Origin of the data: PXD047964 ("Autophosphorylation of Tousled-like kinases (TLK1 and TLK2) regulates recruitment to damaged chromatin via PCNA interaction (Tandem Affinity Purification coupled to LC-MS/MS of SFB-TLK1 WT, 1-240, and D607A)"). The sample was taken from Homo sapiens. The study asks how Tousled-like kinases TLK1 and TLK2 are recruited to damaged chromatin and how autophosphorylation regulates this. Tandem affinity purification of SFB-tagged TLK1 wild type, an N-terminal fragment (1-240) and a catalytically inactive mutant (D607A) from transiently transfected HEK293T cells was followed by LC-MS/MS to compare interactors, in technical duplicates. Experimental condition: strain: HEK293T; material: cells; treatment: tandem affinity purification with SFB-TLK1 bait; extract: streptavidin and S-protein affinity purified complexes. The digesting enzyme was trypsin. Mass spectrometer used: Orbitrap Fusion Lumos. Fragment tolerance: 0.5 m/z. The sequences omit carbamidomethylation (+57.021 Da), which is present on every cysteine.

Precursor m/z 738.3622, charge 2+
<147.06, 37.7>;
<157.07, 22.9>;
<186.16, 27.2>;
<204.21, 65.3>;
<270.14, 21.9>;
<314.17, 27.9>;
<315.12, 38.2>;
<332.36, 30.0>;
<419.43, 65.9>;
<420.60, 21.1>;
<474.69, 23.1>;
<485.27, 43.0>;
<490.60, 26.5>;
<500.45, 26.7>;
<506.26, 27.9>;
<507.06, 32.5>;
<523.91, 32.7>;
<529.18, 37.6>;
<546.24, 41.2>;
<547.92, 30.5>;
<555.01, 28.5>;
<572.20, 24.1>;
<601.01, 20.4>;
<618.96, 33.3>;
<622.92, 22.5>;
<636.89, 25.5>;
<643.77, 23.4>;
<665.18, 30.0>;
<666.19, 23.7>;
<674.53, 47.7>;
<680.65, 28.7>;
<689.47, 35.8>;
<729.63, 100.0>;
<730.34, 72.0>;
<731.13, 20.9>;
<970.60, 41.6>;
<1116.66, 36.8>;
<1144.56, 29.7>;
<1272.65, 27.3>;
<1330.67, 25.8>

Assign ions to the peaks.
y1 147.06
y2 204.21
y3 332.36
y4 419.43
y5 506.26
b4 485.27
b8 970.60
b10 1144.56
b11 1272.65
b11 2+ 636.89
y2-H2O 186.16
y3-H2O 314.17
precursor-H2O 2+ 729.63
precursor-NH3 2+ 730.34
y4 iso1 420.60

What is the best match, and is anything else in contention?
1. RKAENQNESSQGK | 99%

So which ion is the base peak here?
You are looking at precursor-H2O 2+ at m/z 729.63, which corresponds to the whole peptide after loss of water.

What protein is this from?
Serine/threonine-protein kinase tousled-like 1 (TLK1, Q9UKI8), residues 125 to 137.

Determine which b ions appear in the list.
b4, b8, b10 and b11.

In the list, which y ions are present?
y1, y2, y3, y4 and y5.